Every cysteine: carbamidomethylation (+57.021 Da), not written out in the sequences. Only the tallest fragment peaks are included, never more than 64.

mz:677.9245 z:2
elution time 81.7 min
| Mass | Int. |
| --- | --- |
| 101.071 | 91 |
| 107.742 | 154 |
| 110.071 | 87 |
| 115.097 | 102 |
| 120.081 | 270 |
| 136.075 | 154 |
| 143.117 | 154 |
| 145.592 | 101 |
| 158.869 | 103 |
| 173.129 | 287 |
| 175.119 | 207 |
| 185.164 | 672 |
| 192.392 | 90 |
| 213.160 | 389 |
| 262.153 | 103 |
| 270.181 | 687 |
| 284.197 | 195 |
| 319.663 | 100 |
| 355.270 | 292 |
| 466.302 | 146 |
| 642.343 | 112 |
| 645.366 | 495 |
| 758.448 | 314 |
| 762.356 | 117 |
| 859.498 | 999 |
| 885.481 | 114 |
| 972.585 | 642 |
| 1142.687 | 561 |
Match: LVGLLTLGNVLSR, 99%
Mods: none | Calculated monoisotopic mass: 1353.8344 Da | Precursor error: +0.0 ppm | Explained intensity: 68% | Bonds covered: 8 of 12 | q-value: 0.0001 | Protein: Cystathionine beta-synthase (ASPBRDRAFT_135619, A0A1L9U784) | Species: Aspergillus brasiliensis
Peaks accounted for: 175.12: y1 | 262.15: y2 | 645.37: y6 | 758.45: y7 | 859.50: y8 | 972.59: y9 | 1142.69: y11 | 213.16: b2 | 270.18: b3 | 185.16: a2 | 284.20: int GLL

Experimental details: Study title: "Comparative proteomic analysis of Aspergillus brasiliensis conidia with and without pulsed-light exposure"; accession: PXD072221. The material is from Aspergillus brasiliensis CBS 101740. Experimental condition: strain: CBS 101740; material: conidia; treatment: untreated control; dose: 0 J/cm2. Peptides were generated by digestion with trypsin. MS/MS acquired on Q Exactive HF.